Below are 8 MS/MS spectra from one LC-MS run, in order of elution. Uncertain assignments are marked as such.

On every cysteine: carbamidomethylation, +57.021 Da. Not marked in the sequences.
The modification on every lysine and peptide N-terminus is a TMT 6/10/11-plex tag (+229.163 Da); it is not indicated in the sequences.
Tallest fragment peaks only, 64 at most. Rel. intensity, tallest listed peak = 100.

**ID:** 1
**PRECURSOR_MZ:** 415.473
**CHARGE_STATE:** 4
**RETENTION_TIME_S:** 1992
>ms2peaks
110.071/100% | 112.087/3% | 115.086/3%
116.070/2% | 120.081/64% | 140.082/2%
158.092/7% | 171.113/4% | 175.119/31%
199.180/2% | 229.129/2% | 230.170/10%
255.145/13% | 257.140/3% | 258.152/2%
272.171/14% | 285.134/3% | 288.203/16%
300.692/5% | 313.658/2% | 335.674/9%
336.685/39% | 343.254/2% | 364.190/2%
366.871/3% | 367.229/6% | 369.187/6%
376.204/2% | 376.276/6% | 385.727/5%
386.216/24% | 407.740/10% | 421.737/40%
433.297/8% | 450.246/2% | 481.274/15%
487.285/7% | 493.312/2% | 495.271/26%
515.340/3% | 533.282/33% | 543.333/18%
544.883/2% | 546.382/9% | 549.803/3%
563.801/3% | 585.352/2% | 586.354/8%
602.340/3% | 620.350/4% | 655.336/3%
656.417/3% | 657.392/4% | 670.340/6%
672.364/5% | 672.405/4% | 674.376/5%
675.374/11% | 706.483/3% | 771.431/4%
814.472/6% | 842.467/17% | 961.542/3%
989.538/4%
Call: RGNDVAFHFNPR
Chance of being right: 99%
Modified residues: only the fixed ones
Calculated mass: 1657.8640 Da
Protein: Galectin-3 (Lgals3, P16110)
Protein's organism: Mus musculus
Assignments: 110.071: imm H; 120.081: imm F; 421.737: b6^2+; 336.685: b4^2+; 533.282: y4; 175.119: y1; 495.271: b7^2+; 386.216: y3; 842.467: b6; 272.171: y2; 255.145: y2-17; 230.170: whole tag; 335.674: y5^2+; 158.092: y1-17; 670.340: y5; 814.472: a6; 369.187: y3-17; 672.364: b4; 989.538: b7; 771.431: b5; 171.113: internal-VA; 961.542: a7; 112.087: imm R-17; 655.336: b4-17; 257.140: internal-FH-28; 285.134: internal-FH; 563.801: b8^2+; 376.204: b8^3+

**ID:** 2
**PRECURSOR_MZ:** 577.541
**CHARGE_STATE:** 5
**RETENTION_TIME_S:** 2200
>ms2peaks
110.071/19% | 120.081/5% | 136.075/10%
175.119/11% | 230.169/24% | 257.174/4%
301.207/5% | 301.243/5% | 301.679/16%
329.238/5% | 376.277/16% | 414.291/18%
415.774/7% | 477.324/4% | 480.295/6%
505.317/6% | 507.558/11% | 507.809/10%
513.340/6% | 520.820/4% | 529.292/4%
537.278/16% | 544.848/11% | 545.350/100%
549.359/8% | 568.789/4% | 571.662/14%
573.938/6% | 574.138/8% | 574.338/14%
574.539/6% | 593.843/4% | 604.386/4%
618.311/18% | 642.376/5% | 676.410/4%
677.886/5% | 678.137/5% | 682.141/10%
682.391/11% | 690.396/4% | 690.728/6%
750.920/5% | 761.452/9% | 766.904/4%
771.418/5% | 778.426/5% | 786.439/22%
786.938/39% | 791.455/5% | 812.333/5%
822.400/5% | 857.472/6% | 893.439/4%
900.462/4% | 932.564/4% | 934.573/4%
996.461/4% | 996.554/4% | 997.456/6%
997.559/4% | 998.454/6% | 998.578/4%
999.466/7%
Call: RTDSLSSLRPIKVDSQEHK
Chance of being right: 90%
Modified residues: only the fixed ones
Calculated mass: 2882.6546 Da
Protein: Beta-crystallin B2 (Crybb2, P62696)
Protein's organism: Mus musculus
Assignments: 110.071: imm H; 301.679: b3^2+; 376.277: y1; 574.338: prec-17^5+ isotope; 761.452: y16^3+; 574.138: prec-17^5+; 513.340: y2; 857.472: y5; 574.539: prec-17^5+ 2nd isotope; 573.938: prec-18^5+; 642.376: y3; 676.410: b14^3+; 257.174: y2^2+

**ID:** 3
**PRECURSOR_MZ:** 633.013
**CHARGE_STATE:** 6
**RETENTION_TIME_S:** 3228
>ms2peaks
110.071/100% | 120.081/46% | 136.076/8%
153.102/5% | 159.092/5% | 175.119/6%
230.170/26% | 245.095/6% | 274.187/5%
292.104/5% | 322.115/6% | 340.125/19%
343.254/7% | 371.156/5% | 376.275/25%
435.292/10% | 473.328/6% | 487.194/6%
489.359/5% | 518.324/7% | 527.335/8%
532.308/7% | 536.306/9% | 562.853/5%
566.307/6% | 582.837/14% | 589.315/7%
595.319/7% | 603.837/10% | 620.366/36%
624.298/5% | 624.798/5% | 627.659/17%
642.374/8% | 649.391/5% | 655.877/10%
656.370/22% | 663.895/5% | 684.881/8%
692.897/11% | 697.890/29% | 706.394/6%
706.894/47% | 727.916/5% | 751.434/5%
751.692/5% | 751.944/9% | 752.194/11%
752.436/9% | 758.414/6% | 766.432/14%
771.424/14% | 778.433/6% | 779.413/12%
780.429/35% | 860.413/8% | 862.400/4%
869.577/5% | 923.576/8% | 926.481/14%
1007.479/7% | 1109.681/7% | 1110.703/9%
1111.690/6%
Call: RVIISAPSADAPM[+15.9949]FVMGVNHEKYDNSLK
Chance of being right: 45%
Alternatives: RVIISAPSADAPMFVM[+15.9949]GVNHEKYDNSLK (45%)
Assignments (first sequence): 110.071: imm H; 120.081: imm F; 620.366: b10^2+; 230.170: whole tag; 376.275: y1; 435.292: b6^2+; 136.076: imm Y; 527.335: b8^2+; 518.324: b8-18^2+; 869.577: b6; 371.156: internal-PSAD; 489.359: y2; 562.853: b9^2+; 727.916: y8^2+

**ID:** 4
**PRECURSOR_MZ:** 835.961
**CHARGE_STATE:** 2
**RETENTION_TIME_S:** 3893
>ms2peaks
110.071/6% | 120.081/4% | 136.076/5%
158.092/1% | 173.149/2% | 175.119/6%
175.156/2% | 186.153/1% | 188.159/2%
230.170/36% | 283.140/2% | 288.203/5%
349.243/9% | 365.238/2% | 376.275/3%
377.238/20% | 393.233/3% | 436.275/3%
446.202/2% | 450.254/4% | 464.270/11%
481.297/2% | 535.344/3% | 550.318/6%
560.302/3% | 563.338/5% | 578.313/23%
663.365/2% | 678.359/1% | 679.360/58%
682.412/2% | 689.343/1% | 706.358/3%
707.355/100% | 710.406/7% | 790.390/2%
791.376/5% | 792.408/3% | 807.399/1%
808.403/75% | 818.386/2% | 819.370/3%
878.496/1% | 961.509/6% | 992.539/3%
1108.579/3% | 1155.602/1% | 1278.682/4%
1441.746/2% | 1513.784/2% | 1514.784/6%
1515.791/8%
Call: YGLFPANYVELR
Chance of being right: 90%
Modified residues: only the fixed ones
Calculated mass: 1669.9031 Da
Protein: Src substrate cortactin (Cttn, Q60598)
Protein's organism: Mus musculus
Assignments: 230.170: whole tag; 710.406: b4; 175.119: y1; 961.509: y8; 563.338: b3; 136.076: imm Y; 288.203: y2; 1278.682: y11; 120.081: imm F; 450.254: b2; 535.344: a3; 992.539: b7; 1108.579: y9; 393.233: b1; 682.412: a4; 365.238: a1; 878.496: b6; 1155.602: b8; 158.092: y1-17

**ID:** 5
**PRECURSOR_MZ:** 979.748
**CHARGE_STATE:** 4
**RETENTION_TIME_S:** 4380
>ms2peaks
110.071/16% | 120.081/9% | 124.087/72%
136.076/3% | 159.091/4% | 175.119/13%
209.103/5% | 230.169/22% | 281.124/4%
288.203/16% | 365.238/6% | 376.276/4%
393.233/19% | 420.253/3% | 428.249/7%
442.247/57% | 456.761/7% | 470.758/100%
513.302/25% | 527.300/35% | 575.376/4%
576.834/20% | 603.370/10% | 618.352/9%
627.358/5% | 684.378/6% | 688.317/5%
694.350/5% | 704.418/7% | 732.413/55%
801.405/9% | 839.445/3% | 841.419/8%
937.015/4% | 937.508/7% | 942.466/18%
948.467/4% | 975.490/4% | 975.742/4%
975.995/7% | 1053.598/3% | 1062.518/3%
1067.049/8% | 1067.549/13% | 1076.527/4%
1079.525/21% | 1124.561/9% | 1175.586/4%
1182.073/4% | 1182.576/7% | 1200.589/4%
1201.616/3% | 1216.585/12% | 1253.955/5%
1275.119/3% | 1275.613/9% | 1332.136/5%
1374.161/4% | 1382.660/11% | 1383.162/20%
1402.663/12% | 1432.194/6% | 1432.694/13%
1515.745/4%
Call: YPIEHGIITNWDDMEKIWHHTFYNELR
Chance of being right: 99%
Modified residues: only the fixed ones
Calculated mass: 3914.9608 Da
Assignments: 732.413: b4; 230.169: whole tag; 1079.525: y8; 576.834: b8^2+; 1383.162: y19^2+ isotope; 393.233: b1; 942.466: y7; 110.071: imm H; 288.203: y2; 1067.549: y14^2+ isotope; 175.119: y1; 1216.585: y9; 1402.663: y10; 1382.660: y19^2+; 603.370: b3; 618.352: b9-18^2+; 120.081: imm F; 1124.561: y15^2+; 1275.613: y17^2+ isotope; 1067.049: y14^2+; 841.419: y6; 704.418: a4; 1182.576: y16^2+ isotope; 937.508: y12^2+ isotope; 975.995: prec-17^4+ 2nd isotope; 684.378: b10^2+; 365.238: a1; 694.350: y5; 627.358: b9^2+; 1332.136: y18^2+; 975.742: prec-17^4+ isotope; 1515.745: y11; 1182.073: y16^2+; 575.376: a3; 975.490: prec-17^4+; 159.091: imm W; 937.015: y12^2+; 1275.119: y17^2+; 136.076: imm Y

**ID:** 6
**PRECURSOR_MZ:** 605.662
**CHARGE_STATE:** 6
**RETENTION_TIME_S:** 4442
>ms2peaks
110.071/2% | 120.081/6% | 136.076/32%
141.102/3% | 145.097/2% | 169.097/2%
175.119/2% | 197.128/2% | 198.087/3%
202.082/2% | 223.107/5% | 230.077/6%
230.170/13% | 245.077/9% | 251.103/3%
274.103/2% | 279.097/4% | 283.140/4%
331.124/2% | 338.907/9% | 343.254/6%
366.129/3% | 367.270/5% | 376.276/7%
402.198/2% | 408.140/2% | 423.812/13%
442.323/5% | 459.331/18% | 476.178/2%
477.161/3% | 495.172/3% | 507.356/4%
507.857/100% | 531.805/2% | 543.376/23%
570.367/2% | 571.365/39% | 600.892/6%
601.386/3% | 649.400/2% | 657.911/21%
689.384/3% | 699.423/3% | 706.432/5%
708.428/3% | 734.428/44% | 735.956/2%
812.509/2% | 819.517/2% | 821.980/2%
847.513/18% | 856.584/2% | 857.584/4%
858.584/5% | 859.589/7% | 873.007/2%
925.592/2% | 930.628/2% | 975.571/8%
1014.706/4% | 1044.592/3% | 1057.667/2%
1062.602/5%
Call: IVEYLQSYDEITAMTGDGVNDAPALKK
Chance of being right: 99%
Modified residues: only the fixed ones
Calculated mass: 3627.9315 Da
Protein: Sarcoplasmic/endoplasmic reticulum calcium ATPase 1 (Atp2a1, Q8R429)
Protein's organism: Mus musculus
Assignments: 507.857: y5^2+; 734.428: b4; 571.365: b3; 136.076: imm Y; 543.376: y6^2+; 657.911: y8^2+; 847.513: b5; 459.331: y4^2+; 230.170: whole tag; 423.812: y3^2+; 338.907: y5^3+; 245.077: internal-DE; 975.571: b6; 376.276: y1; 343.254: b1; 600.892: y7^2+; 230.077: internal-ND; 442.323: b2; 223.107: internal-SY-28; 1062.602: b7; 706.432: a4; 367.270: y2^2+; 279.097: internal-YD; 1014.706: y5; 251.103: internal-SY; 366.129: internal-SYD; 141.102: internal-AP-28; 1044.592: b7-18; 495.172: internal-SYDE; 274.103: internal-TGD; 202.082: internal-ND-28; 819.517: a5; 821.980: y12^2+; 331.124: internal-TGDG; 735.956: y10^2+; 649.400: y8-17^2+; 408.140: internal-YDE; 169.097: internal-AP

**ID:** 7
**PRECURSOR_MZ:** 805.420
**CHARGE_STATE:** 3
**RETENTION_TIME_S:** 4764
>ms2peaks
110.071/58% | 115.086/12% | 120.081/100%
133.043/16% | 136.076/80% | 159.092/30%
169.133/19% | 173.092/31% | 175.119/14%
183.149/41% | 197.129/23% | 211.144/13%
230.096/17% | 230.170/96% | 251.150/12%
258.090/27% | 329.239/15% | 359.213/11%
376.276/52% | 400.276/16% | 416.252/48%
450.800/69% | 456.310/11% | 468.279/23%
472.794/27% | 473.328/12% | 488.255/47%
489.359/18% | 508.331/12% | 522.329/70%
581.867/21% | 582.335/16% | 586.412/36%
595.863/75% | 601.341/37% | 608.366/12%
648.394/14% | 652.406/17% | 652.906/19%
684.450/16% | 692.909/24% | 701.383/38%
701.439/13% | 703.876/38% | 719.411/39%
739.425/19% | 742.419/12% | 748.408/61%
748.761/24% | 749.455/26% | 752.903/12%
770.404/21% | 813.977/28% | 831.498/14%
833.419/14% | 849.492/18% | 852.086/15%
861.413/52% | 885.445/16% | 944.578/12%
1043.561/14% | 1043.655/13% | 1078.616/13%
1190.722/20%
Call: VAWDCPIYPVVPVHLDGTF
Chance of being right: 90%
Modified residues: only the fixed ones
Calculated mass: 2413.2343 Da
Assignments: 120.081: imm F; 230.170: whole tag; 136.076: imm Y; 110.071: imm H; 861.413: b5; 701.383: b4; 159.092: imm W; 133.043: imm C(cam); 885.445: y8; 400.276: b2; 329.239: b1; 833.419: a5

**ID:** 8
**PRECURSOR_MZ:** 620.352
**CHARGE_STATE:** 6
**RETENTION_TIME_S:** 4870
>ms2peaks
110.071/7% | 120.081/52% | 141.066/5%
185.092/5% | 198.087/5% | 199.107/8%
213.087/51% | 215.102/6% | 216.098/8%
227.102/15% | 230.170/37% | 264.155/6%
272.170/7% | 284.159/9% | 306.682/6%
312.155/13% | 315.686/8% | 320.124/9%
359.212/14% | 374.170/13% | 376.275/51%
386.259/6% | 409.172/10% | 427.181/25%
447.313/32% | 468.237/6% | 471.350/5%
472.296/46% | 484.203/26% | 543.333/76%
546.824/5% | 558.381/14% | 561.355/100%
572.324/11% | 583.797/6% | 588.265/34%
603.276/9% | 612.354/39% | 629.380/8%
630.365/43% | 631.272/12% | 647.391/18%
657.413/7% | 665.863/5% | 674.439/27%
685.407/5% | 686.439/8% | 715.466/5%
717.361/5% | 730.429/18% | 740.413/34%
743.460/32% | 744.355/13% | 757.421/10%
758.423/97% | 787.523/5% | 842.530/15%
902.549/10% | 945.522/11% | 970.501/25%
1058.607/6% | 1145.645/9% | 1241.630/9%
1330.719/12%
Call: ELASQPDVDGFLVGGASLKPEFVDIINAK
Chance of being right: 90%
Modified residues: only the fixed ones
Calculated mass: 3716.0645 Da
Protein: Triosephosphate isomerase (Tpi1, P17751)
Protein's organism: Mus musculus
Assignments: 561.355: y3; 758.423: b5; 543.333: b3; 120.081: imm F; 213.087: internal-PD; 376.275: y1; 472.296: b2; 630.365: b4; 612.354: b4-18; 230.170: whole tag; 588.265: internal-PEFVD; 740.413: b5-18; 447.313: y2; 674.439: y4; 484.203: internal-PDVDG; 970.501: b7; 427.181: internal-PDVD; 730.429: a5; 227.102: internal-PE; 359.212: b1; 558.381: internal-SLK; 312.155: internal-PDV; 374.170: internal-PEF; 631.272: internal-PDVDGF; 902.549: y6; 1241.630: b10; 320.124: internal-DGF; 216.098: internal-SQ; 199.107: internal-PE-28; 657.413: y4-17; 215.102: internal-DV; 198.087: internal-SQ-18; 185.092: internal-PD-28; 787.523: y5; 471.350: internal-LK

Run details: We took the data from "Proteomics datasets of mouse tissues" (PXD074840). Sample species: Mus musculus. Conditions of this sample: strain: C57BL/6N; sex: male and female mixed in TMT set. Proteolysis was carried out with trypsin. Measured on Orbitrap Exploris 240 (HCD).